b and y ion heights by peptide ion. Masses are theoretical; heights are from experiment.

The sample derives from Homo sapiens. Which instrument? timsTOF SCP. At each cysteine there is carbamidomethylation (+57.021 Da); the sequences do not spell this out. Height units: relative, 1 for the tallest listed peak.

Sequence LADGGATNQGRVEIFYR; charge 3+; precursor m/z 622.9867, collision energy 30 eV
[
(485.235; 0.44) = b6
(598.335; 0.37) = y4
(641.339; 1.00) = y10++
(727.377; 0.31) = y5
(784.402; 0.78) = y14++
(841.916; 0.67) = y15++
(877.434; 0.59) = y16++
]

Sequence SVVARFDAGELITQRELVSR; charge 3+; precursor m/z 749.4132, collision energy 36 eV
[
(474.303; 0.48) = y4
(603.346; 0.23) = y5
(607.864; 1.00) = y10++
(680.367; 0.07) = b13++
(736.415; 0.63) = y13++
(1032.511; 0.51) = b10
(1036.560; 0.87) = b19++
]

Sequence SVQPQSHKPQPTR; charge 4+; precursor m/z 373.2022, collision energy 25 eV
[
(299.669; 0.62) = y5++
(363.716; 0.49) = y6++
(373.219; 0.37) = y3
(432.246; 0.36) = y7++
(475.762; 1.00) = y8++
(501.278; 0.50) = y4
(539.791; 0.59) = y9++
(588.318; 0.49) = y10++
(598.331; 0.76) = y5
(658.341; 0.27) = b12++
(726.426; 0.49) = y6
(863.485; 0.14) = y7
(950.517; 0.29) = y8
]

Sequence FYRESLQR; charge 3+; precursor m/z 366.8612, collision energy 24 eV
[
(303.178; 0.28) = y2
(394.722; 0.42) = y6++
(467.240; 0.22) = b3
(476.254; 1.00) = y7++
(503.294; 0.34) = y4
(596.283; 0.36) = b4
(632.336; 0.20) = y5
(683.315; 0.36) = b5
(788.437; 0.34) = y6
]